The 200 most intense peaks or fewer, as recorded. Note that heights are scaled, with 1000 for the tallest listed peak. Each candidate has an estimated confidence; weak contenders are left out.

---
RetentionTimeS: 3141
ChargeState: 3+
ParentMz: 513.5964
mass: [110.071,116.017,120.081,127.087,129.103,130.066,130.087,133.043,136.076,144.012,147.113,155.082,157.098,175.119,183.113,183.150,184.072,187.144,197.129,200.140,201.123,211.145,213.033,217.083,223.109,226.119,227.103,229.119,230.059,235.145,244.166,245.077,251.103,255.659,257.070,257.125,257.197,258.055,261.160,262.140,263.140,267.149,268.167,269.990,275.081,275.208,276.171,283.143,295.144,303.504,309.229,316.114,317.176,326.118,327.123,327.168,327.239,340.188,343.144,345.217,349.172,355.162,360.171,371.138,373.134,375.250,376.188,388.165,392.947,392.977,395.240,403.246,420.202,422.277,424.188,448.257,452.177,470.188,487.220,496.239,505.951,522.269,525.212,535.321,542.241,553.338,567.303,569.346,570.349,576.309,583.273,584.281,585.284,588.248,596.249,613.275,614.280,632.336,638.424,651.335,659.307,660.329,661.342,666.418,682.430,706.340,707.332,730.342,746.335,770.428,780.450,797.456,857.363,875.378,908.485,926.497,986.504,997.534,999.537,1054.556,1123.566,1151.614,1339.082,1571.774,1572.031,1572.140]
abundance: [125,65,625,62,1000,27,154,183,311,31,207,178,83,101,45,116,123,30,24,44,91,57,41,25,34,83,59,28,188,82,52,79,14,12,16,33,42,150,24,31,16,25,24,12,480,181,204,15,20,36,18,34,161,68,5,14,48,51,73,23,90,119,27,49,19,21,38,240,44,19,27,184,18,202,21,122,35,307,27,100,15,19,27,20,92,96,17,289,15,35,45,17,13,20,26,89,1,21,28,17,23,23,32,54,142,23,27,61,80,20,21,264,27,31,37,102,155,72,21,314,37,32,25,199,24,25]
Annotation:
y1 +K	147.113
y2 +K	275.208
y3 +F	422.277
y4 +F	569.346
y5 +L	682.430
y6 +D	797.456
y7 +E	926.497
y8 +A	997.534
y9 +G	1054.556
y10 +P	1151.614
y10++	576.309
b2 +C[Carbamidomethyl]N	275.081
b3 +L	388.165
b5 +PG	542.241
b6 +A	613.275
y1-H2O	129.103
y1-NH3	130.087
y2-H2O	257.197
y7-H2O	908.485
y10-H2O++	567.303
b2-H2O	257.070
b2-NH3	258.055
b3-NH3	371.138
b5-NH3	525.212
b6-NH3	596.249
a1	133.043
a3	360.171
a6	585.284
int. PGA	226.119
int. LPG	268.167
int. AED	316.114
int. PGAE	355.162
int. GAED	373.134
int. DLF	376.188
int. PGAED	470.188
int. PGAEDL	583.273
imm F	120.081
y4 M+1	570.349
int. PGAEDL M+1	584.281
b6 M+1	614.280
Best match: C[Carbamidomethyl]NLPGAEDLFFKK
Probability: 99%
Modified residues: carbamidomethylation on C1 | Chemical formula: C70H107N17O20S | Precursor mass error: +4.8 ppm | Matched intensity: 54% | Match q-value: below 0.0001 | Protein's organism: Schistosoma mansoni | Observed mass: 1537.767 Da

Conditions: This one is from Schistosoma mansoni. Digest: trypsin.